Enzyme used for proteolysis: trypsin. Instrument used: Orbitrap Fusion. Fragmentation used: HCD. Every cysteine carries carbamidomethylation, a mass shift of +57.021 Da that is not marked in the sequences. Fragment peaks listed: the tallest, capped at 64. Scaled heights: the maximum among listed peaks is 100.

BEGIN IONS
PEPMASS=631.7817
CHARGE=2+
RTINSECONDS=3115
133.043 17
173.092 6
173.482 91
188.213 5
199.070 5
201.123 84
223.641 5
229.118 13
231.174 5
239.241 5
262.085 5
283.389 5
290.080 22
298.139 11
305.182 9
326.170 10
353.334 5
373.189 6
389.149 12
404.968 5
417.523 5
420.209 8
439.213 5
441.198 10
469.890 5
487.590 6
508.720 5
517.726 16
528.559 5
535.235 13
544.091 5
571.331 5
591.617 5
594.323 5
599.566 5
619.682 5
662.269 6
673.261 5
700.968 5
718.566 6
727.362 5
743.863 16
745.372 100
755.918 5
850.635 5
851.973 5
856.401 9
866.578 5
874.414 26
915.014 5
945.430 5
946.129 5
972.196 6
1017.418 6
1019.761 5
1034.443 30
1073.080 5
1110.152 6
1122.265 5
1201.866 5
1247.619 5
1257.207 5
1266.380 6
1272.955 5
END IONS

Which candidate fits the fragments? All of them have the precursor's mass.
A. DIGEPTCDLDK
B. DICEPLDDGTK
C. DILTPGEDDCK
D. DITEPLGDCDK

Answer: B (DICEPLDDGTK). Matched fragment ions of the b and y series: 3 for A, 10 for B, 3 for C and 3 for D.

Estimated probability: 0.99
Assigned peaks:
immonium C(cam) 133.04
a2 201.12
b2 229.12
internal-CE-CO 262.09
internal-CE 290.08
y3 305.18
internal-PLD 326.17
y7++ 373.19
b3 389.15
y4 420.21
internal-PLDD 441.20
y9-H2O++ 508.72
y9++ 517.73
y5 535.24
y7-H2O 727.36
y7 745.37
y8-H2O 856.40
y8 874.41
y9-NH3 1017.42
y9 1034.44